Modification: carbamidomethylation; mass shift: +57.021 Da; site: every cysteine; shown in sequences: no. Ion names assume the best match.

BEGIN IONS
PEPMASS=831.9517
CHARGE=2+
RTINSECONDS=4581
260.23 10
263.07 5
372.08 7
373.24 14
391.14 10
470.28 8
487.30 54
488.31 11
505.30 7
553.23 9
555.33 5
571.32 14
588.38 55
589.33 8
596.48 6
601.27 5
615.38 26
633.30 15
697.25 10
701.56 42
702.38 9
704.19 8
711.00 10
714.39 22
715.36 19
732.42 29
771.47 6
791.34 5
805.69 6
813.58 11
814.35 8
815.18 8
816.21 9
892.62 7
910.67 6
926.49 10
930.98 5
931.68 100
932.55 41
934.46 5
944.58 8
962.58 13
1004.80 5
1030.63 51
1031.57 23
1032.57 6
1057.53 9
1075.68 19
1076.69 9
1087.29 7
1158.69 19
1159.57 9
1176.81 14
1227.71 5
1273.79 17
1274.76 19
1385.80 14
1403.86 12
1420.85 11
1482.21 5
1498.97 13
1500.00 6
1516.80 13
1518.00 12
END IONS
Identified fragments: 260.23 -> y2 +IK, 373.24 -> y3 +L, 487.30 -> y4 +N, 588.38 -> y5 +T, 701.56 -> y6 +L, 931.68 -> y8 +TE, 1030.63 -> y9 +V, 1158.69 -> y10 +Q, 1273.79 -> y11 +D, 1420.85 -> y12 +F, 711.00 -> y12^2, 505.30 -> b4, 633.30 -> b5 +Q, 732.42 -> b6 +V, 962.58 -> b8 +TE, 1075.68 -> b9 +L, 1176.81 -> b10 +T, 1403.86 -> b12 +NL, 1516.80 -> b13 +I, 470.28 -> y4-NH3, 813.58 -> y7-NH3, 372.08 -> b3-H2O, 615.38 -> b5-H2O, 714.39 -> b6-H2O, 944.58 -> b8-H2O, 1057.53 -> b9-H2O, 1385.80 -> b12-H2O, 1498.97 -> b13-H2O, 934.46 -> a8, 488.31 -> y4 M+1, 589.33 -> y5 M+1, 702.38 -> y6 M+1, 932.55 -> y8 M+1, 1031.57 -> y9 M+1, 1076.69 -> b9 M+1, 1500.00 -> b13-H2O M+1, 1518.00 -> b13 M+1
ID: EIFDQVTELTNLIK
Assignment confidence: 99%
PTMs: none | Formula: C75H123N17O25 | Precursor mass error: +0.7 ppm | Source protein: Chromosomal replication initiator protein DnaA (dnaA, U1F0G4) | Protein positions: 506-519 | Species: Cutibacterium granulosum

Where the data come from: The sample analysed here came from Cutibacterium granulosum DSM 20700. The digest was prepared with trypsin. The instrument in this experiment was Orbitrap Fusion Lumos; ions were fragmented by CID. Expect fragment mass errors of up to 0.5 m/z.